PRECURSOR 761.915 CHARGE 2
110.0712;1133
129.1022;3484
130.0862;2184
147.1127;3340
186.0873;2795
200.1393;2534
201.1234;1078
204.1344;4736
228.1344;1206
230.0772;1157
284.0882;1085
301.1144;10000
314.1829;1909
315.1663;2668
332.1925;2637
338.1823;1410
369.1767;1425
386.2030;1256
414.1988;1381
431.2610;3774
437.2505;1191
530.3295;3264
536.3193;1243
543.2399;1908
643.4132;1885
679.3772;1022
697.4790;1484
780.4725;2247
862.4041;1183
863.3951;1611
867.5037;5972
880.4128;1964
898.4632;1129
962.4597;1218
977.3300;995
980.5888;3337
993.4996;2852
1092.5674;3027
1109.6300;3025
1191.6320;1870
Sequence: ANDLEISHIVVQGK (99%)
Molecular formula: C66H111N19O22 | Taxon: Dehalobacter restrictus | Observed mass: 1521.815 Da
Peak annotations: 301.11: b3 | 867.50: y8 | 204.13: y2 | 431.26: y4 | 129.10: y1-H2O | 147.11: y1 | 980.59: y9 | 530.33: y5 | 1092.57: b10 | 1109.63: y10 | 993.50: b9 | 186.09: b2 | 315.17: y3-NH3 | 332.19: y3 | 200.14: int VQ-CO | 780.47: y7 | 130.09: y1-NH3 | 880.41: b8 | 314.18: y3-H2O | 543.24: b5 | 643.41: y6 | 1191.63: b11 | 863.40: b8-NH3 | 338.18: int ISH | 414.20: b4 | 386.20: a4 | 228.13: int VQ | 437.25: int SHIV | 862.40: b8-H2O | 230.08: int ND | 110.07: Imm-H | 284.09: b3-NH3 | 201.12: int IS

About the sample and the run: Source species: Dehalobacter restrictus. The sample was digested using trypsin. The measurements used Orbitrap Exploris 480 as the mass spectrometer and HCD for fragmentation.